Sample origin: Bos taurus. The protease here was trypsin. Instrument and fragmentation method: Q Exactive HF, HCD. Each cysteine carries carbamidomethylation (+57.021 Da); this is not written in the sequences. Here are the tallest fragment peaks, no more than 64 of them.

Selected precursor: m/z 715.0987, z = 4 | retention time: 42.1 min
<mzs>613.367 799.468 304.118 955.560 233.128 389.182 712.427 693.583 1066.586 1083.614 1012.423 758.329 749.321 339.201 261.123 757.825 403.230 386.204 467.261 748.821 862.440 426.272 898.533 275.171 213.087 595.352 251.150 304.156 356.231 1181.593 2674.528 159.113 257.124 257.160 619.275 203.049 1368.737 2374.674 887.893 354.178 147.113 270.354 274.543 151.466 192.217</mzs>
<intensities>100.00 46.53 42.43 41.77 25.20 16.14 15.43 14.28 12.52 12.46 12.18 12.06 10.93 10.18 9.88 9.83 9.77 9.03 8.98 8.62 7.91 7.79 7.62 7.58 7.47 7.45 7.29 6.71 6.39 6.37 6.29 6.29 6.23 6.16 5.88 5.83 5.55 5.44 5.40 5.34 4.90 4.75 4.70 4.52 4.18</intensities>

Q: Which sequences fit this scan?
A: QQAHKEESSPDYNPYQGVSVPLQQK
Est. probability: 99%
Competing matches: -

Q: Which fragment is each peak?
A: 147.113 (y1), 275.171 (y2), 403.230 (y3), 613.367 (y5), 799.468 (y7), 898.533 (y8), 955.560 (y9), 1083.614 (y10), 257.124 (b2), 619.275 (b11^2), 757.825 (b13^2), 887.893 (b15^2), 257.160 (y2-H2O), 386.204 (y3-NH3), 1066.586 (y10-NH3), 748.821 (b13-H2O^2), 749.321 (b13-NH3^2), 213.087 (int(PD)), 233.128 (int(PY-CO)), 261.123 (int(PY)), 339.201 (int(PLQ)), 389.182 (int(PYQ)), 467.261 (int(PLQQ)), 758.329 (b13^2 iso1)

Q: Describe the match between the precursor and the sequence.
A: Computed m/z 715.0992, giving -0.8 ppm error.

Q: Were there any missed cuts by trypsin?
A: The number of missed sites is 1: after K5.

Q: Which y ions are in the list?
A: y1, y2, y3, y5, y7, y8, y9 and y10.